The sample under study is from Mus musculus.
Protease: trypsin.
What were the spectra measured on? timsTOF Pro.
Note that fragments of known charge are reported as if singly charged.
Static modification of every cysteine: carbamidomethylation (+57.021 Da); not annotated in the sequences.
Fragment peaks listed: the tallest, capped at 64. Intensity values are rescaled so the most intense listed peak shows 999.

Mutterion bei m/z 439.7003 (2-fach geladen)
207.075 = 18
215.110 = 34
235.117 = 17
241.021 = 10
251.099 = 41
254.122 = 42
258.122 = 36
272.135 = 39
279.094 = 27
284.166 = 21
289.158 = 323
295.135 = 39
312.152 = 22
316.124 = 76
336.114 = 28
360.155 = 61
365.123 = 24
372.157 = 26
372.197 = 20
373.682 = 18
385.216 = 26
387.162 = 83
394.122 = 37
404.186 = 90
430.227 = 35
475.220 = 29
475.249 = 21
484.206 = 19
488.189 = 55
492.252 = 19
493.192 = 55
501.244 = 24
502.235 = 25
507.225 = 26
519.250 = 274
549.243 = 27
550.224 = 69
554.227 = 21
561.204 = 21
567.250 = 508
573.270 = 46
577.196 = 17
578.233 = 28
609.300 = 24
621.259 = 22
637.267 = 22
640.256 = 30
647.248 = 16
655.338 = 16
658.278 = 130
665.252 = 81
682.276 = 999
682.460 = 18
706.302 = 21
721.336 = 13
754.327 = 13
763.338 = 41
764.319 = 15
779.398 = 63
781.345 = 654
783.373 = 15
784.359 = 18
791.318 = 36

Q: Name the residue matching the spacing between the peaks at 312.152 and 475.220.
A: Gap: 163.068 | Match: tyrosine (Y) | Residue mass: 163.063

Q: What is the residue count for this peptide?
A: Length: 8 residues.

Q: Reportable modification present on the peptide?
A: No, none.

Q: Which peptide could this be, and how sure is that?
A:
#1 PVDYDGGR 99%

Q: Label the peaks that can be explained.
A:
215.110 → y2-NH3
272.135 → y3-NH3
279.094 → int(DY)
284.166 → a3
289.158 → y3
312.152 → b3
387.162 → y4-NH3
394.122 → int(DYD)
404.186 → y4
475.220 → b4
493.192 → int(VDYD)
549.243 → y5-H2O
550.224 → y5-NH3
567.250 → y5
665.252 → y6-NH3
682.276 → y6
763.338 → y7-H2O
764.319 → y7-NH3
781.345 → y7

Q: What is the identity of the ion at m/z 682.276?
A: The ion y6 accounts for m/z 682.276: the last 6 residues (DYDGGR), charge 1+.

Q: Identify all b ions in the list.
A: b3 and b4.

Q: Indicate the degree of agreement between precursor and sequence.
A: We calculate m/z 439.7038, so the error is -7.9 ppm.

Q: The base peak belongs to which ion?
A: mz=682.276; ion=y6; description=the last 6 residues (DYDGGR), charge 1+